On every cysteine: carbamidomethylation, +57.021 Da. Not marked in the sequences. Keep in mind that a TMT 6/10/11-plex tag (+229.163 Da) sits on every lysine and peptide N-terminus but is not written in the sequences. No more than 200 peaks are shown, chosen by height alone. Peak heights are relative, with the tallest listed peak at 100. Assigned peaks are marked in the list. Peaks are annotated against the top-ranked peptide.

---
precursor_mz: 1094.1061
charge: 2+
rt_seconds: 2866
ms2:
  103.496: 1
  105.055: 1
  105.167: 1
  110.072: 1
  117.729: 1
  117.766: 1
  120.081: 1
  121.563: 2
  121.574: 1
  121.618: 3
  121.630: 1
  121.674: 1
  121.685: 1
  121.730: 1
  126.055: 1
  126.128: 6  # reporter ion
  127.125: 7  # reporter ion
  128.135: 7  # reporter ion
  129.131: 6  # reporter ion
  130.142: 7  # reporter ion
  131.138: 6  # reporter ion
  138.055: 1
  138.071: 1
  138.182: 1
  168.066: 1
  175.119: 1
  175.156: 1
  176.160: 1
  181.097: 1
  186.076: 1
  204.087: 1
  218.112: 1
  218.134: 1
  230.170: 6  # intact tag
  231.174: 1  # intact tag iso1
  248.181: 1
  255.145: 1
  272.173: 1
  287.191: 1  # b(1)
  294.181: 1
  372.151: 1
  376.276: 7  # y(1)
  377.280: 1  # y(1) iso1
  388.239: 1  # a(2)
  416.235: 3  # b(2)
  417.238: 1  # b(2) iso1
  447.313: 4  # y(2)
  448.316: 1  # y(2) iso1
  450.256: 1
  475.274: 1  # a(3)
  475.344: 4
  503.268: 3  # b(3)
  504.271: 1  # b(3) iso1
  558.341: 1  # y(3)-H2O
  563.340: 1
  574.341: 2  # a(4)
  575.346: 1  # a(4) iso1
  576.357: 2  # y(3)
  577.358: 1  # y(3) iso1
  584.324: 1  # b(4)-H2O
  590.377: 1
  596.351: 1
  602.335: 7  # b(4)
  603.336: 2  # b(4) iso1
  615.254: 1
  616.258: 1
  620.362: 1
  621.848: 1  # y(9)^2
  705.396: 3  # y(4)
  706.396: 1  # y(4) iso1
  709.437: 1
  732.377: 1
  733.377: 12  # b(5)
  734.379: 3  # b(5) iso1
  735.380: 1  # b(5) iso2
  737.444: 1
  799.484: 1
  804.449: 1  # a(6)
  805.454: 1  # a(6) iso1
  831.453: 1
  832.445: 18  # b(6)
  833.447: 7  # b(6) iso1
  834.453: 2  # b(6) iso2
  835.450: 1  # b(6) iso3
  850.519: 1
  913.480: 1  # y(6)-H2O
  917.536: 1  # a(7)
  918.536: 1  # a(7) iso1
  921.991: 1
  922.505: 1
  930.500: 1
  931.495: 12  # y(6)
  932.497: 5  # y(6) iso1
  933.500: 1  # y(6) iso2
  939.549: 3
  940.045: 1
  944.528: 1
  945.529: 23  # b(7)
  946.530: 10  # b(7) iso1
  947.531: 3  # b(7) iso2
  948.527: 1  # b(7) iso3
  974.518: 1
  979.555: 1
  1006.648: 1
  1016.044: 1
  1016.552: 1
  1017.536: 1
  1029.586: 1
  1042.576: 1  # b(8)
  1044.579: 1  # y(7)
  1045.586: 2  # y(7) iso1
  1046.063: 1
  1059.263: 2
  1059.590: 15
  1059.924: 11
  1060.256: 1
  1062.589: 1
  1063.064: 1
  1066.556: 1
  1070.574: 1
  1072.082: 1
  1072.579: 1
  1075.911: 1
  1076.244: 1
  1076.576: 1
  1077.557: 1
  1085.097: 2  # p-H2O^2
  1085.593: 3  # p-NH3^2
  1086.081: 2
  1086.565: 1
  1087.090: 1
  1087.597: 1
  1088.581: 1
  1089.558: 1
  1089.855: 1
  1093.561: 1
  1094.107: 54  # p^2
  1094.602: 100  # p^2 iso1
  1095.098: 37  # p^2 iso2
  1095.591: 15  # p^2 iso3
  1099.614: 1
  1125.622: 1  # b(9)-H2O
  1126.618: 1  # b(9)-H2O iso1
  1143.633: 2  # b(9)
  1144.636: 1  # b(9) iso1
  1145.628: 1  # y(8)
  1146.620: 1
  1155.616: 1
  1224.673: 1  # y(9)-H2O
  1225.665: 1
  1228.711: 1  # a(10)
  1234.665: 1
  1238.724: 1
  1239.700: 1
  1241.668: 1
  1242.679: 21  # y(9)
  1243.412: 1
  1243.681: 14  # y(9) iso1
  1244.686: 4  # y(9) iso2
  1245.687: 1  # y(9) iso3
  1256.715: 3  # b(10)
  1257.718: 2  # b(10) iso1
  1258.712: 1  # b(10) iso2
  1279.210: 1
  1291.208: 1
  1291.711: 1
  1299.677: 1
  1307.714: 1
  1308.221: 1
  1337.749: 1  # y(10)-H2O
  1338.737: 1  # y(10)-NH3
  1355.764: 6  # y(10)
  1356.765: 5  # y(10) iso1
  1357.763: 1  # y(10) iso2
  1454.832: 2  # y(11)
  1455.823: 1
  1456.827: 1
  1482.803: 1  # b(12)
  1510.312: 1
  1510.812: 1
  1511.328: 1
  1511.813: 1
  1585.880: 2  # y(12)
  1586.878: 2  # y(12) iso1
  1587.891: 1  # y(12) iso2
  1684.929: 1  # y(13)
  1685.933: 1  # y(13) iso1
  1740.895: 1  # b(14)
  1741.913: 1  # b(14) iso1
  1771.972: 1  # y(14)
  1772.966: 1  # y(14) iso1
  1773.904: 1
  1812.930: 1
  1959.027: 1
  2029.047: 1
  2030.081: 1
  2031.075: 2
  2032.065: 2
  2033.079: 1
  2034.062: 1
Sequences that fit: {"GESVMVLPTLPEEEAK": "99%"}
Chemical formula: C91[13C]8H165N19[15N]2O31S
Calculated mass: 2186.1910 Da
Bonds covered: 14 of 15
Protein match: Peroxiredoxin-6 (Prdx6, O35244)
Species: Rattus norvegicus
Measured neutral mass: 2186.198 Da
Stretches of unproven order: P11-E12

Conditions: The sample was taken from Rattus norvegicus. Sample details: material: adenohypophysis; multiplexed conditions: negative control and GnRH (gonadorelin) treated. The proteins had been digested by trypsin. For these measurements the instrument was Q Exactive HF and fragmentation was done by HCD.